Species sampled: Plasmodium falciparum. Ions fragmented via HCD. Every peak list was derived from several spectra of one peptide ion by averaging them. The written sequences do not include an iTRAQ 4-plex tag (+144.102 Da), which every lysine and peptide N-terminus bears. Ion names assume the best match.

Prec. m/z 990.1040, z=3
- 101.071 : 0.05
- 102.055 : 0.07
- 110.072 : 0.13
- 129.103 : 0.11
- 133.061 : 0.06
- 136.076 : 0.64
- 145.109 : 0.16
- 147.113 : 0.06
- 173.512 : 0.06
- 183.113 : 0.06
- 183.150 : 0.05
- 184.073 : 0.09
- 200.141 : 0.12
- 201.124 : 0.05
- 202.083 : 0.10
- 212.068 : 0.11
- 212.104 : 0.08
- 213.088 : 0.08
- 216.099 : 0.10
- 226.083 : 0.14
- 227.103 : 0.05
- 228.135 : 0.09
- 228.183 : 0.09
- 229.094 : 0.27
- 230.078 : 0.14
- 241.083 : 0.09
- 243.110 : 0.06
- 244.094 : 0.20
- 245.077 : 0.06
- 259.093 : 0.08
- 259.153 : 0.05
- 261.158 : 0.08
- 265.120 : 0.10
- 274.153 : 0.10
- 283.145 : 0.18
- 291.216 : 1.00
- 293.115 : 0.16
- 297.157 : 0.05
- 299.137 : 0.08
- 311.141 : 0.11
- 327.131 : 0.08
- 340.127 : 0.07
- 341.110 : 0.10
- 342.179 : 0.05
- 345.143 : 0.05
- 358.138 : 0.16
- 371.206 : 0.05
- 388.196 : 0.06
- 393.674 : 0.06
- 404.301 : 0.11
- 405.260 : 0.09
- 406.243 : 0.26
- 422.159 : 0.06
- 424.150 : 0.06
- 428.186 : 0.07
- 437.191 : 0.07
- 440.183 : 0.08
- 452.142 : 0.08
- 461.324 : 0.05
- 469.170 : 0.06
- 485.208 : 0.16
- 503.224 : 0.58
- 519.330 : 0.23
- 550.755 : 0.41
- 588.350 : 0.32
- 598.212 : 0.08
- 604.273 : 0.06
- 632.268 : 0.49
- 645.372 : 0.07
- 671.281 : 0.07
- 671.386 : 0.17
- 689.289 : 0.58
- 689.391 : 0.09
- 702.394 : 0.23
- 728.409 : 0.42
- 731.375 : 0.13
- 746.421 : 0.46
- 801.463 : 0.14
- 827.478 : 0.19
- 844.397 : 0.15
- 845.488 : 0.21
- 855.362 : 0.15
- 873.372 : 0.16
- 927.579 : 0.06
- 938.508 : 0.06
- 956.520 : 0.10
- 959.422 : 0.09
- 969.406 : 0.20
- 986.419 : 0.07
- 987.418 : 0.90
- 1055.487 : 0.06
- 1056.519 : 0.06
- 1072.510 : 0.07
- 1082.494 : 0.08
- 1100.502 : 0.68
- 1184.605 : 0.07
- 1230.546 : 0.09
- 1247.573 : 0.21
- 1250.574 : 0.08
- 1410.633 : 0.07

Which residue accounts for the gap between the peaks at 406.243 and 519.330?
Here the gap is 113.087, a match for leucine or isoleucine (L/I) with its residue mass of 113.084.

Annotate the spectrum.
y1 +K 291.22
y2 +D 406.24
y3 +L 519.33
y6 +GTS(ph) 844.40
y8 +EV 1072.51
b1 +E 274.15
b2 +N 388.20
b3 +D 503.22
b4 +E 632.27
b5 +G 689.29
b7 +PS 873.37
b8 +N 987.42
b9 +I 1100.50
b10 +F 1247.57
b11 +Y 1410.63
y4-H3PO4 588.35
y5-H3PO4 689.39
y6-H3PO4 746.42
y7-H3PO4 845.49
y8-NH3 1055.49
b5-H2O 671.28
b7-H2O 855.36
b8-H2O 969.41
b9-H2O 1082.49
b10-NH3 1230.55
a4 604.27
a8 959.42
SN-H2O internal 184.07
NI-CO internal 200.14
SN internal 202.08
EN-CO internal 216.10
EN-H2O internal 226.08
NI internal 228.14
NN internal 229.09
ND internal 230.08
EE-H2O internal 241.08
EN internal 244.09
DE internal 245.08
EE internal 259.09
IF internal 261.16
YE-CO internal 265.12
FY-CO internal 283.15
YE internal 293.12
PSN internal 299.14
FY internal 311.14
ENN-H2O internal 340.13
ENN internal 358.14
YEE internal 422.16
FYE internal 440.18
Imm-E 102.06
Imm-Y 136.08
cleaved tag 145.11

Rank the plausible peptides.
ENDEGPSNIFYEENNEVGTS(ph)LDK (prob. 95%)

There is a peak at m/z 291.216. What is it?
m/z 291.216 is assigned as y1, that is, the last residue (K), charge 1+.

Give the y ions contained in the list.
y1, y2, y3, y6 and y8.

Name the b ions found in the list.
b1, b2, b3, b4, b5, b7, b8, b9, b10 and b11.